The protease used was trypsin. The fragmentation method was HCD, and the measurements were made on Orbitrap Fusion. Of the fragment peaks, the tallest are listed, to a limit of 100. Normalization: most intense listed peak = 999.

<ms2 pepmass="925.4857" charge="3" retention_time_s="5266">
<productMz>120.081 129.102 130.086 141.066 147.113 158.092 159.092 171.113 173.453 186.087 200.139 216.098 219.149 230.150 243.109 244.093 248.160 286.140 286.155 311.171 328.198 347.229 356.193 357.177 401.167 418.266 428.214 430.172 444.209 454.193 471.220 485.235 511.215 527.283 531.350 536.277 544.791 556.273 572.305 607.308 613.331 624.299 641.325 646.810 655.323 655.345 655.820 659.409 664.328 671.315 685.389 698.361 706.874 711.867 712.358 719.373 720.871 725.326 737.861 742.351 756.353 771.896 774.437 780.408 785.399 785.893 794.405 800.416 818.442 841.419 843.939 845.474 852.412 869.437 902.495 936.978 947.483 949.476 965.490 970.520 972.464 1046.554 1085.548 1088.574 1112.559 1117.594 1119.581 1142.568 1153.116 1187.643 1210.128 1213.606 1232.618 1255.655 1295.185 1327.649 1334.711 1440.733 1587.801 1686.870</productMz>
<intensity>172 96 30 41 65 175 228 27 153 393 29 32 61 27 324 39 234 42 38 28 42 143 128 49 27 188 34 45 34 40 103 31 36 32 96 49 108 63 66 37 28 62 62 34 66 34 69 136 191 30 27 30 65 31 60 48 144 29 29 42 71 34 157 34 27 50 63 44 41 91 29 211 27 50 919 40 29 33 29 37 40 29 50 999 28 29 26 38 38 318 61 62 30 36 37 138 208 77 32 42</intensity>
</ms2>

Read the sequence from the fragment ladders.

Taking the precursor at m/z 925.4857 with its charge of 3+, we get a neutral mass of 2773.435 Da.

y ions read from the C-terminal end; the starting point is water plus a proton (19.018):
y1 147.113: +128.095 = K
y2 248.160: +101.047 = T
y3 347.229: +99.069 = V
y4 418.266: +71.037 = A
y5 531.350: +113.084 = L/I
y6 659.409: +128.059 = Q
y7 774.437: +115.028 = D
y8 845.474: +71.037 = A
y9 902.495: +57.021 = G
y10 1088.574: +186.079 = W
y11 1187.643: +99.069 = V
y12 1334.711: +147.068 = F
From the final y ion to the full peptide (MH+): 1439.73 = a gap, left open

b series | from N-terminus | start H+ (1.007):
b2 186.087: +185.080 = a gap that could be A + N, or G + Q
b3 243.109: +57.022 = G
b4 356.193: +113.084 = L/I
b5 471.220: +115.027 = D
b7 641.325: +170.105 = a gap that could be A + V, or G + L/I
b8 756.353: +115.028 = D
b9 869.437: +113.084 = L/I
b11 1112.559: +243.122 = a gap that could be D + K, or R + S
b12 1213.606: +101.047 = T
b13 1327.649: +114.043 = N
b14 1440.733: +113.084 = L/I
b15 1587.801: +147.068 = F
b16 1686.870: +99.069 = V

What the steps support is [gap 185.080]GLD[gap 170.105]DL[gap 243.122]TNLFVWGADQLAVTK; they leave the rest open. Any L could be I.

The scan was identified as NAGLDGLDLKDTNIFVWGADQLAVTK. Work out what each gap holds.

The gap of 185.080 is NA, calculated 185.080.
The gap of 170.105 is GL, calculated 170.106.
The gap of 243.122 is KD, calculated 243.122.
Calculated mass 2773.429 Da; observed 2773.435 Da.

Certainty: 99%
Peak identities: 120.081 F immonium; 129.102 y1-H2O; 130.086 y1-NH3; 147.113 y1; 158.092 a2; 159.092 W immonium; 171.113 int(GL); 186.087 b2; 216.098 int(TN); 230.150 y2-H2O; 243.109 b3; 244.093 int(DQ); 248.160 y2; 286.140 int(GLD); 286.155 int(VW); 328.198 a4; 347.229 y3; 356.193 b4; 357.177 int(DQL); 401.167 int(DGLD); 418.266 y4; 428.214 int(ADQL); 430.172 int(WGAD); 444.209 int(DTNI); 454.193 b5-NH3; 471.220 b5; 511.215 b6-NH3; 531.350 y5; 536.277 y10-NH3²⁺; 544.791 y10²⁺; 607.308 b12²⁺; 613.331 a7; 624.299 b7-NH3; 641.325 b7; 655.323 b13-H2O²⁺; 655.820 b13-NH3²⁺; 659.409 y6; 664.328 b13²⁺; 711.867 b14-H2O²⁺; 712.358 b14-NH3²⁺; 720.871 b14²⁺; 756.353 b8; 774.437 y7; 785.399 b15-H2O²⁺; 785.893 b15-NH3²⁺; 794.405 b15²⁺; 843.939 b16²⁺; 845.474 y8; 852.412 b9-NH3; 869.437 b9; 902.495 y9; 936.978 b17²⁺; 965.490 b18²⁺; 1088.574 y10; 1112.559 b11; 1187.643 y11; 1210.128 y22²⁺; 1213.606 b12; 1295.185 y24²⁺; 1327.649 b13; 1334.711 y12; 1440.733 b14; 1587.801 b15; 1686.870 b16